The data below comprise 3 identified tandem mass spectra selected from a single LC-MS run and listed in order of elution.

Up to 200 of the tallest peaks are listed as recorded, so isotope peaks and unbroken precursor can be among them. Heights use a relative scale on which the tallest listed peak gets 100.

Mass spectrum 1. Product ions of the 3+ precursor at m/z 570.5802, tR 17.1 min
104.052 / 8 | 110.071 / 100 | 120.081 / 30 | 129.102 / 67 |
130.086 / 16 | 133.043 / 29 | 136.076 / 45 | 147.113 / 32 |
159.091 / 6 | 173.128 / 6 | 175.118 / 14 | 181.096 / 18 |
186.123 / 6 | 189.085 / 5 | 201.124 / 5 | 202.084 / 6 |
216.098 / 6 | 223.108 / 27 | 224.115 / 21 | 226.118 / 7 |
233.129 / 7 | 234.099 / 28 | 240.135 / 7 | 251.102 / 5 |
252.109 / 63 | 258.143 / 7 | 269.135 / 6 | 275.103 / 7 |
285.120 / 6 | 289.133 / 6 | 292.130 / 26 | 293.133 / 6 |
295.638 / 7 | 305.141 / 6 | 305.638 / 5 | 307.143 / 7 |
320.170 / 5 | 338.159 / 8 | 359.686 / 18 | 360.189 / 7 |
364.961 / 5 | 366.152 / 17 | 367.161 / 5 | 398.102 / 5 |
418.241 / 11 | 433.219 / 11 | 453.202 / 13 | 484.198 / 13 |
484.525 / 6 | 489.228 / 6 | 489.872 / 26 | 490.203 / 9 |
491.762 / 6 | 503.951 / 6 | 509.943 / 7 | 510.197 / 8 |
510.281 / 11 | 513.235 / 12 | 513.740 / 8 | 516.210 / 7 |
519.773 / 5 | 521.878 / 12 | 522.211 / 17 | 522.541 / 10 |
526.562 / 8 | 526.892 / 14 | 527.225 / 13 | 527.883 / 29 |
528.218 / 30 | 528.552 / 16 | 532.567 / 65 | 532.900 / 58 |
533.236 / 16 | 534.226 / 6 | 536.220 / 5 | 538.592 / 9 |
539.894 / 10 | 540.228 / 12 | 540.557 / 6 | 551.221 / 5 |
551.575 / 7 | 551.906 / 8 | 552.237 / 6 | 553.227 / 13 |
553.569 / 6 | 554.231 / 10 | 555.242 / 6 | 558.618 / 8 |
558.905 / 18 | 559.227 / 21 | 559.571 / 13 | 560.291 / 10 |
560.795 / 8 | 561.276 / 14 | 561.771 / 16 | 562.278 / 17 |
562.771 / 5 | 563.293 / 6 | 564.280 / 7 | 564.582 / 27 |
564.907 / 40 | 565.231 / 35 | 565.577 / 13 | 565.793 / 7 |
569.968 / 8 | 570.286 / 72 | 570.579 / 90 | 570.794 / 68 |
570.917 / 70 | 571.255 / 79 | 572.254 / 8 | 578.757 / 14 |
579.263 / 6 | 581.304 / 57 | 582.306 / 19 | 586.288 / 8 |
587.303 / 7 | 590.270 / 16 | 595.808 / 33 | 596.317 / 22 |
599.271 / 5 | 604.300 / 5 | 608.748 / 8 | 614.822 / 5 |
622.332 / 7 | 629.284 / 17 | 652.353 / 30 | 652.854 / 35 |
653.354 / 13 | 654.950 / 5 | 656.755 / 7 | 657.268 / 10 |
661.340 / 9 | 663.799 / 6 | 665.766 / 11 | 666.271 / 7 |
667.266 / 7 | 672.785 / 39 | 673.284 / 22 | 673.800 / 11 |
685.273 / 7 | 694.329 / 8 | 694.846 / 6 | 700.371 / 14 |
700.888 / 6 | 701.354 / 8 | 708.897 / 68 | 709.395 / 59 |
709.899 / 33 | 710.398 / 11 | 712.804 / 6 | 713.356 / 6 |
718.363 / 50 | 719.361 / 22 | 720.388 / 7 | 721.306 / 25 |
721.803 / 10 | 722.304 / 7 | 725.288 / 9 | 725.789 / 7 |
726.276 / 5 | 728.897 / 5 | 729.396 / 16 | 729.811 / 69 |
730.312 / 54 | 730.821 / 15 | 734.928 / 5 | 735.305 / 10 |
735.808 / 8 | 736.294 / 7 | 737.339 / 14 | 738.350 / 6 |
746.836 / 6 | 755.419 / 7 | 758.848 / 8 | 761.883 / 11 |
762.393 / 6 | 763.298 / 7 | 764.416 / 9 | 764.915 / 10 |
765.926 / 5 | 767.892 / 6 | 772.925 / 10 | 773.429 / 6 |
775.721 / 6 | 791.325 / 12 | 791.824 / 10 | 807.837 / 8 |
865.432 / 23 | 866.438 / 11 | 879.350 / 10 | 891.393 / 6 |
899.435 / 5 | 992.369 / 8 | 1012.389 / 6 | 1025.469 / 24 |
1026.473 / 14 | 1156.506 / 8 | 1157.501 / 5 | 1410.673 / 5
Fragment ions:
  104.052 M immonium
  110.071 H immonium
  120.081 F immonium
  129.102 y1-H2O
  130.086 y1-NH3
  133.043 C(cam) immonium
  136.076 Y immonium
  147.113 y1
  189.085 int(ST)
  202.084 int(NS)
  224.115 a3
  234.099 b3-H2O
  252.109 b3
  320.170 int(YR)
  338.159 a4
  359.686 y5++
  360.189 y5++ isotope
  366.152 b4
  418.241 y3
  433.219 y6++
  513.235 y7++
  513.740 y7++ isotope
  532.567 y12+++
  532.900 y12+++ isotope
  533.236 y12+++ 2nd isotope
  536.220 b6-H2O
  551.575 y13+++
  551.906 y13+++ isotope
  552.237 y13+++ 2nd isotope
  563.293 y4-H2O
  564.280 y4-NH3
  564.582 parent-H2O+++
  564.907 parent-NH3+++
  570.579 parent+++
  570.917 parent+++ isotope
  571.255 parent+++ 2nd isotope
  572.254 int(HYRD)
  578.757 y8++
  579.263 y8++ isotope
  581.304 y4
  582.306 y4 isotope
  604.300 int(FHYR)
  629.284 y9++
  667.266 b7-H2O
  685.273 b7
  718.363 y5
  719.361 y5 isotope
  721.306 y11-NH3++
  721.803 y11-NH3++ isotope
  722.304 y11-NH3++ 2nd isotope
  729.811 y11++
  730.312 y11++ isotope
  865.432 y6
  866.438 y6 isotope
  992.369 b9
  1025.469 y7
  1026.473 y7 isotope
  1156.506 y8
  1157.501 y8 isotope
Possible identities: {"GGHNSTMC(cam)FHYRDK": "99%"}
Mods: carbamidomethylation on C8 | Molecular formula: C71H104N24O22S2 | Theoretical neutral mass: 1708.7198 Da

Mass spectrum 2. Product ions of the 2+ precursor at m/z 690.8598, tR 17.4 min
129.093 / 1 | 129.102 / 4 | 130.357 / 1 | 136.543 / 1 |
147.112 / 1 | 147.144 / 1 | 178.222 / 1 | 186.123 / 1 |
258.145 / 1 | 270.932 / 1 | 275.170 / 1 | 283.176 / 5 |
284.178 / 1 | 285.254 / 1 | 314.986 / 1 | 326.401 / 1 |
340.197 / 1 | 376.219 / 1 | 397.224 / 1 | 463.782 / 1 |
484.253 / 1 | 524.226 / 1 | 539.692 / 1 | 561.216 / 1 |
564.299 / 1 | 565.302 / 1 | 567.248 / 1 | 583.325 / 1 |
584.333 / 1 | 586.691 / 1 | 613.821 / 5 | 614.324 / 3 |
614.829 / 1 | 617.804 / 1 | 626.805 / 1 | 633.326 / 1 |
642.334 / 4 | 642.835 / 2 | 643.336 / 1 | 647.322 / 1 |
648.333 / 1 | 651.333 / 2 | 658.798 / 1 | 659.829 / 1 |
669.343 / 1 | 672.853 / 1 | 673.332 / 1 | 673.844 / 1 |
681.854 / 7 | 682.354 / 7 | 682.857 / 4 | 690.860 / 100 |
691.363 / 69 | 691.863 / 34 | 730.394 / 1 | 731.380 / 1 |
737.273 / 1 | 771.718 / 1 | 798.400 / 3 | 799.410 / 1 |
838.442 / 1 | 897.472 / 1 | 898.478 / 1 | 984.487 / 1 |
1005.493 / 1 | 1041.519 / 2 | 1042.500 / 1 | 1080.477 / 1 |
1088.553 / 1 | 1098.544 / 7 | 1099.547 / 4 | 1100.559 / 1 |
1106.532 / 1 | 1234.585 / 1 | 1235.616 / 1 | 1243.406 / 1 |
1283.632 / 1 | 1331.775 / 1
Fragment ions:
  129.102 y1-H2O
  147.112 y1
  186.123 int(GK)
  258.145 y2-NH3
  275.170 y2
  283.176 b3
  284.178 b3 isotope
  340.197 b4
  376.219 y3
  397.224 b5
  484.253 b6
  564.299 y5
  565.302 y5 isotope
  583.325 b7
  584.333 b7 isotope
  613.821 y12++
  614.324 y12++ isotope
  614.829 y12++ 2nd isotope
  617.804 b13++
  633.326 y6-H2O
  642.334 y13++
  642.835 y13++ isotope
  643.336 y13++ 2nd isotope
  651.333 y6
  681.854 parent-H2O++
  682.354 parent-H2O++ isotope
  682.857 parent-H2O++ 2nd isotope
  690.860 parent++
  691.363 parent++ isotope
  691.863 parent++ 2nd isotope
  730.394 b8
  798.400 y7
  799.410 y7 isotope
  897.472 y8
  898.478 y8 isotope
  984.487 y9
  1005.493 b11
  1041.519 y10
  1088.553 b12-H2O
  1098.544 y11
  1099.547 y11 isotope
  1100.559 y11 2nd isotope
  1106.532 b12
  1234.585 b13
Possible identities: {"PGKGGSVFSSTTQK": "99%"}
Mods: none | Molecular formula: C59H97N17O21 | Theoretical neutral mass: 1379.7045 Da

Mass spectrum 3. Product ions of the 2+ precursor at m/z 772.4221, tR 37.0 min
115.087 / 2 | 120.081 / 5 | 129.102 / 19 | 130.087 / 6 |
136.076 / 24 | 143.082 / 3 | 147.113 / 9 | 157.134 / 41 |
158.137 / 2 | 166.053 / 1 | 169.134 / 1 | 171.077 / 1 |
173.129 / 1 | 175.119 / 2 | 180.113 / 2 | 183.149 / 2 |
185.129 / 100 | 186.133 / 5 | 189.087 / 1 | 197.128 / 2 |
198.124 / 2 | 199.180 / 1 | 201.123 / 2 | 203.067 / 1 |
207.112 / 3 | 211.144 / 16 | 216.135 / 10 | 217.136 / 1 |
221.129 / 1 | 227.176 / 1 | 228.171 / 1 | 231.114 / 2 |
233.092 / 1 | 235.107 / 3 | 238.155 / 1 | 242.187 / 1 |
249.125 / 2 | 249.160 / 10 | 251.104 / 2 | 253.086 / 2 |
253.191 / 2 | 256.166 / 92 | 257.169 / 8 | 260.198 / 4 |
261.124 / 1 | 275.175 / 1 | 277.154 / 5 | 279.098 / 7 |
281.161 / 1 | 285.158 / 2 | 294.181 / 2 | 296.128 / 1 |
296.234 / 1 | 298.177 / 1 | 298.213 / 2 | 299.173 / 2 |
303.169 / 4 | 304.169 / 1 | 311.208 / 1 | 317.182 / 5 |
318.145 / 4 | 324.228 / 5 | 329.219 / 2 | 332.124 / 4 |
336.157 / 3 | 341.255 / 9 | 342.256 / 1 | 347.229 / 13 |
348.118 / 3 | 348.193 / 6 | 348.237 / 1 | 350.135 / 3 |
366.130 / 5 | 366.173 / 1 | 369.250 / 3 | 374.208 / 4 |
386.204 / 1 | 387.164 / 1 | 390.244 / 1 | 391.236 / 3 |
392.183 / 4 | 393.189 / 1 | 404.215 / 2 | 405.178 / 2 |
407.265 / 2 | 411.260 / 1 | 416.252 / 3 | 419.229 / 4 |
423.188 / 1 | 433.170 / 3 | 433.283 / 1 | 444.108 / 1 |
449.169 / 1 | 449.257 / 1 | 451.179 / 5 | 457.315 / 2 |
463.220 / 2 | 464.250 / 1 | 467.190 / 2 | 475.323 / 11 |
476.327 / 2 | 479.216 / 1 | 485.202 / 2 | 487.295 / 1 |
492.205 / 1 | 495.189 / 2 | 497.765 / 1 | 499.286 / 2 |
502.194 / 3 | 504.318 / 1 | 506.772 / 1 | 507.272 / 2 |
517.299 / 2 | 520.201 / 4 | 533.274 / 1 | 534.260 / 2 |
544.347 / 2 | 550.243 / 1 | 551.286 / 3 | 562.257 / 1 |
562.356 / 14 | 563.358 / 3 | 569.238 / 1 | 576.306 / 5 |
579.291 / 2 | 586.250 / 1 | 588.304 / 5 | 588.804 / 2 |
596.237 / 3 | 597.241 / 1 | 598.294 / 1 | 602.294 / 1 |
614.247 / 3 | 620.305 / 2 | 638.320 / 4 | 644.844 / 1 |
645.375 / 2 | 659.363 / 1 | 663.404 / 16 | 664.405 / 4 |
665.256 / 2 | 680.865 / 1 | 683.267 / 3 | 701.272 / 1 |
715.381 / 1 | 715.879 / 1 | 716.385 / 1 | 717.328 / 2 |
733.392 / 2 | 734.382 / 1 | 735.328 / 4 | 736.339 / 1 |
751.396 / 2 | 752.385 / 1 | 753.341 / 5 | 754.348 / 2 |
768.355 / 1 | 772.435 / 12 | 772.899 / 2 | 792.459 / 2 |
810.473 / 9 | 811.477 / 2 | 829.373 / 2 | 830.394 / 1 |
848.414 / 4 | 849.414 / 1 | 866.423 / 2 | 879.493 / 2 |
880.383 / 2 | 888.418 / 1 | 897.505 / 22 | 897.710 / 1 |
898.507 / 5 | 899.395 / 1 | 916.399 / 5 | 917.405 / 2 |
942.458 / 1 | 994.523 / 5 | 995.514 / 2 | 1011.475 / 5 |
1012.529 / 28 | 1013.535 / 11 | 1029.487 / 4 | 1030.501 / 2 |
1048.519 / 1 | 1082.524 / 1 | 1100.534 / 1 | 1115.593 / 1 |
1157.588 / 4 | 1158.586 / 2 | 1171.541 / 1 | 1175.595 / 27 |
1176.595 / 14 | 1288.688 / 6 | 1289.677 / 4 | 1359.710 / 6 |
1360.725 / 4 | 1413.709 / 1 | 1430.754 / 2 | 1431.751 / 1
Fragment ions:
  115.087 int(AA-CO)
  120.081 F immonium
  129.102 y1-H2O
  130.087 y1-NH3
  136.076 Y immonium
  143.082 int(AA)
  147.113 y1
  157.134 a2
  158.137 a2 isotope
  171.077 int(TS-H2O)
  173.129 int(SL-CO)
  185.129 b2
  186.133 b2 isotope
  189.087 int(TS)
  198.124 int(SK-H2O)
  201.123 int(SL)
  203.067 int(DS)
  207.112 int(SF-CO)
  216.135 int(SK)
  217.136 int(SK) isotope
  221.129 int(FT-CO)
  228.171 a3
  231.114 int(FT-H2O)
  235.107 int(SF)
  238.155 b3-H2O
  242.187 y2-H2O
  249.125 int(FT)
  249.160 int(LY-CO)
  251.104 int(YD-CO)
  256.166 b3
  257.169 b3 isotope
  260.198 y2
  277.154 int(LY)
  279.098 int(YD)
  285.158 int(SKS-H2O)
  299.173 int(TSK-H2O)
  303.169 int(SKS)
  317.182 int(TSK)
  318.145 int(SFT-H2O)
  329.219 y3-H2O
  332.124 int(DSF-H2O)
  336.157 int(SFT)
  341.255 a4
  342.256 a4 isotope
  347.229 y3
  348.118 int(YDS-H2O)
  348.193 int(ALY)
  350.135 int(DSF)
  366.130 int(YDS)
  369.250 b4
  392.183 int(LYD)
  393.189 int(LYD) isotope
  404.215 int(TSKS)
  416.252 int(SKSL)
  419.229 int(AALY)
  423.188 int(SFTS)
  449.257 y8++
  457.315 y4-H2O
  463.220 int(ALYD)
  464.250 int(FTSK)
  475.323 y4
  476.327 y4 isotope
  479.216 int(LYDS)
  497.765 y9-H2O++
  506.772 y9++
  544.347 y5-H2O
  562.356 y5
  563.358 y5 isotope
  579.291 y10-H2O++
  588.304 y10++
  588.804 y10++ isotope
  644.844 y11++
  663.404 y6
  664.405 y6 isotope
  715.879 y13++
  716.385 y13++ isotope
  792.459 y7-H2O
  810.473 y7
  811.477 y7 isotope
  879.493 y8-H2O
  897.505 y8
  898.507 y8 isotope
  994.523 y9-H2O
  995.514 y9-NH3
  1012.529 y9
  1013.535 y9 isotope
  1157.588 y10-H2O
  1158.586 y10-H2O isotope
  1175.595 y10
  1176.595 y10 isotope
  1288.688 y11
  1359.710 y12
  1360.725 y12 isotope
  1430.754 y13
  1431.751 y13 isotope
Possible identities: {"IAALYDSFTSKSLK": "99%"}
Mods: none | Molecular formula: C71H114N16O22 | Theoretical neutral mass: 1542.8294 Da

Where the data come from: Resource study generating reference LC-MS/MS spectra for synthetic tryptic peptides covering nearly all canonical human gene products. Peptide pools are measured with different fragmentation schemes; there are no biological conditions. The method of fragmentation was HCD. No biological sample was used; the peptides were synthesised.